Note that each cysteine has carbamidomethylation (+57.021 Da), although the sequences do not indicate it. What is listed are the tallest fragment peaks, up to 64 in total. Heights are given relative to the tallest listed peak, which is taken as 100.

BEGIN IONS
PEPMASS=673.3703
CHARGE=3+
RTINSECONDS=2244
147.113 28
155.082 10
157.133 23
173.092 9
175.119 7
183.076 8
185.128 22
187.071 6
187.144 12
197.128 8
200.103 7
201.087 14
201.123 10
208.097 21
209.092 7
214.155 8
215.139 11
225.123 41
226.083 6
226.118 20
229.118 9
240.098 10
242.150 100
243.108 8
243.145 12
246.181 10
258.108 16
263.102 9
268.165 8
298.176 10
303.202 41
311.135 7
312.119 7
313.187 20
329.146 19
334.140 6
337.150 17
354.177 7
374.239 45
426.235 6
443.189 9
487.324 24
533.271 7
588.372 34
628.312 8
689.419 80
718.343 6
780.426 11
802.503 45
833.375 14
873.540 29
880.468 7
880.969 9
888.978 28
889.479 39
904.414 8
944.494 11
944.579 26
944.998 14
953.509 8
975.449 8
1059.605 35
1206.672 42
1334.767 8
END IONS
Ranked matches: {"IQAEQNKFDAALTTLAGVK": 0.99}
Mods: none
Chemical formula: C89H148N24O29
Calculated mass: 2017.0844 Da
Backbone bonds with an ion: 15 of 18
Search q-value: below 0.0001
From protein: Ancillary SecYEG translocon subunit (VSAL_I0731, B6EGY9)
Protein positions: 135-153
Protein's organism: Aliivibrio salmonicida
Residues the ladder does not order: I1-Q2, E4-N6
Ions assigned: 147.11 -> y1, 157.13 -> int. AL-CO, 173.09 -> int. AE-CO, 183.08 -> int. AE-H2O, 185.13 -> int. AL, 187.07 -> int. DA, 187.14 -> int. LT-CO, 197.13 -> int. LT-H2O, 200.10 -> int. QA, 201.09 -> int. AE, 214.16 -> a2, 215.14 -> int. LT, 225.12 -> b2-NH3, 240.10 -> int. EQ-H2O, 242.15 -> b2, 243.11 -> int. QN, 243.15 -> int. NK, 246.18 -> y2, 258.11 -> int. EQ, 263.10 -> int. FD, 303.20 -> y3, 311.14 -> int. QAE-H2O, 313.19 -> b3, 329.15 -> int. QAE, 334.14 -> int. FDA, 374.24 -> y4, 443.19 -> int. AEQN, 487.32 -> y5, 588.37 -> y6, 689.42 -> y7, 780.43 -> y15-NH3^2, 802.50 -> y8, 873.54 -> y9, 880.47 -> y17-NH3^2, 880.97 -> y17-NH3^2 M+1, 888.98 -> y17^2, 889.48 -> y17^2 M+1, 944.49 -> y18-NH3^2, 944.58 -> y10, 945.00 -> y18-NH3^2 M+1, 1059.61 -> y11, 1206.67 -> y12, 1334.77 -> y13

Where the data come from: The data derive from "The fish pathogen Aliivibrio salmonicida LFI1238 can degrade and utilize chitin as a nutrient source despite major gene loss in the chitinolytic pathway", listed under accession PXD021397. The sample was sourced from Aliivibrio salmonicida LFI1238. Experimental condition: strain: LFI1238; medium: minimal medium with 1% beta-chitin as sole carbon source; time: mid-exponential phase. Digestion protease: trypsin. Acquired on Q Exactive with HCD.